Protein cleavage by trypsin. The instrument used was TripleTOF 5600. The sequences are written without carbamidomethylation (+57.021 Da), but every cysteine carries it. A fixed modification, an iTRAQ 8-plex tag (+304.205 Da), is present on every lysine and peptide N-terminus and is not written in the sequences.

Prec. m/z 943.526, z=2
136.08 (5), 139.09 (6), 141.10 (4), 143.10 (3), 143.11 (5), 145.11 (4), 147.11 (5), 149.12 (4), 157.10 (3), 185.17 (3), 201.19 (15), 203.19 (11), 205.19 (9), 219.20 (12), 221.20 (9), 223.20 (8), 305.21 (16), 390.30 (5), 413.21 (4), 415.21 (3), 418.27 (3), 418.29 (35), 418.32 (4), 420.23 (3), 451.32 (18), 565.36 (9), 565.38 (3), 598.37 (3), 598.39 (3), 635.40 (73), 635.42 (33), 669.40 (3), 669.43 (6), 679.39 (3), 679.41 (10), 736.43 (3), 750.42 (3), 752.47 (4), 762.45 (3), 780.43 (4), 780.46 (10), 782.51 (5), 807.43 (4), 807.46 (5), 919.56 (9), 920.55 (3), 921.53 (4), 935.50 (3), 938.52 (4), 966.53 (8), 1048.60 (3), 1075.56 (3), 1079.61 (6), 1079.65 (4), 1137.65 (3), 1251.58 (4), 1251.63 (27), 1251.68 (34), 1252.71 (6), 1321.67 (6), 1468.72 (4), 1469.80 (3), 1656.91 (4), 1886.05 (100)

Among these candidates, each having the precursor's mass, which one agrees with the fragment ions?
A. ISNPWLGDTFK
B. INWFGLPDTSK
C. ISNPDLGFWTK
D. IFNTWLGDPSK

Candidate D. A count of matched b and y ions gives 3 for A, 2 for B, 2 for C and 11 for D.

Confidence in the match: 99%
Ion assignments:
whole tag	305.21
a1	390.30
b1	418.29
y1	451.32
b2	565.36
y3	635.40
b3	679.41
y4	750.42
b4-H2O	762.45
b4	780.46
y5	807.46
b5	966.53
b6	1079.61
b8	1251.68
prec	1886.05